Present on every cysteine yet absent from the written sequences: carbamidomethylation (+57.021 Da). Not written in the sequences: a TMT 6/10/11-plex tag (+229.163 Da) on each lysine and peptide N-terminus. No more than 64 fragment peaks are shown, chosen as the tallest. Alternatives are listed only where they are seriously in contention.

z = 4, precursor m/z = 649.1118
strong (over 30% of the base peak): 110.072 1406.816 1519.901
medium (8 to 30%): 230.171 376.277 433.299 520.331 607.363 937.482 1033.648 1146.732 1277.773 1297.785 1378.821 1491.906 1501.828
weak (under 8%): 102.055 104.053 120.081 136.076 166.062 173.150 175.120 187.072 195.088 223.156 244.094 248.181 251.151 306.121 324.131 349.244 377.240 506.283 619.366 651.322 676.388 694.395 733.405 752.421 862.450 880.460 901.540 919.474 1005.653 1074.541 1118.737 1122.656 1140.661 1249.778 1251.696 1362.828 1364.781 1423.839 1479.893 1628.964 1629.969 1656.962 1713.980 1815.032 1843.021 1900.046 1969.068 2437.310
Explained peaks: y1 +K = 376.277 | y2 +G = 433.299 | y3 +S = 520.331 | y4 +S = 607.363 | y5 +S = 694.395 | y7 +EG = 880.460 | y8 +G = 937.482 | y9 +H = 1074.541 | b1 +F = 377.240 | b2 +E = 506.283 | b3 +L = 619.366 | b4 +G = 676.388 | b5 +K = 1033.648 | b6 +L = 1146.732 | b7 +M = 1277.773 | b8 +E = 1406.816 | b9 +L = 1519.901 | b10 +H = 1656.962 | b11 +G = 1713.980 | b12 +E = 1843.021 | b13 +G = 1900.046 | y6-H2O = 733.405 | y7-H2O = 862.450 | y8-H2O = 919.474 | b14-H2O = 1969.068 | a1 = 349.244 | a5 = 1005.653 | a6 = 1118.737 | a7 = 1249.778 | a8 = 1378.821 | a9 = 1491.906 | a10 = 1628.964 | a12 = 1815.032 | int. GE = 187.072 | int. HG = 195.088 | int. LH-CO = 223.156 | int. GEG = 244.094 | int. LH = 251.151 | int. HGE-H2O = 306.121 | int. HGE = 324.131 | E immonium = 102.055 | M immonium = 104.053 | H immonium = 110.072 | F immonium = 120.081 | intact tag = 230.171 | a10 13C = 1629.969
Interpretation: FELGKLMELHGEGSSSGK (confidence 99%)
PTMs: only the fixed ones | Formula: C106[13C]12H192N25[15N]3O34S | Precursor error: -0.4 ppm | Intensity explained: 89% | Bonds covered: 17 of 17 | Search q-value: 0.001 | Species: Homo sapiens | Precursor neutral mass: 2592.418 Da | Order not fixed by the main ion series: none

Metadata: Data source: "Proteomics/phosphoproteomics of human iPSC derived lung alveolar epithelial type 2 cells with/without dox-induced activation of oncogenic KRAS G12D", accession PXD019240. Organism of origin: Homo sapiens. The protease used was trypsin. Source instrument: Q Exactive HF-X. Peaks come from MaxQuant's processed lists, in which most multiply charged fragments are given as 1+.